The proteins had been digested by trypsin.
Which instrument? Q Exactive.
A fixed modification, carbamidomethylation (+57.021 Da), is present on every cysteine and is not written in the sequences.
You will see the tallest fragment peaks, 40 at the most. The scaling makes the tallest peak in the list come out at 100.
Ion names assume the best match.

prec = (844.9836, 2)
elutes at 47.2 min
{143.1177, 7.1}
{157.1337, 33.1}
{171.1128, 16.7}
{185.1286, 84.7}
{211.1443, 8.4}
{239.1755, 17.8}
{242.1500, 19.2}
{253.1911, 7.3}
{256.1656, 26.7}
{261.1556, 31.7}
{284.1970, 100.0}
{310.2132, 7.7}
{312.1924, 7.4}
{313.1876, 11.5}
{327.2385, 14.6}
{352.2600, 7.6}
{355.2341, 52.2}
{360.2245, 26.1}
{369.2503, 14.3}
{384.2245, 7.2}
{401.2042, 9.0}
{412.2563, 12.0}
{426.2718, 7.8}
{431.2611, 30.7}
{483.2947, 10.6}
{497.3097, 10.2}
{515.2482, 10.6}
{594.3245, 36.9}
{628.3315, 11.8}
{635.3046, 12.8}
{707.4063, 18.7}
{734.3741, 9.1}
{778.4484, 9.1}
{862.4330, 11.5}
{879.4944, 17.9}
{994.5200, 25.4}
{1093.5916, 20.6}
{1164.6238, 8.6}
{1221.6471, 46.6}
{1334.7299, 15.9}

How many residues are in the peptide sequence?
Its length is 18 residues.

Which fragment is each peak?
143.1177 is internal-VA-CO; 157.1337 is a2; 171.1128 is internal-VA; 185.1286 is b2; 242.1500 is internal-ALG; 261.1556 is y3; 284.1970 is b3; 313.1876 is internal-ALGA; 327.2385 is a4; 355.2341 is b4; 360.2245 is y4; 401.2042 is internal-DTAL; 431.2611 is y5; 594.3245 is y6; 707.4063 is y7; 778.4484 is y8; 879.4944 is y9; 994.5200 is y10; 1093.5916 is y11; 1164.6238 is y12; 1221.6471 is y13; 1334.7299 is y14

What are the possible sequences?
ALVALGAVDTALYAVGGK [firm, 99%]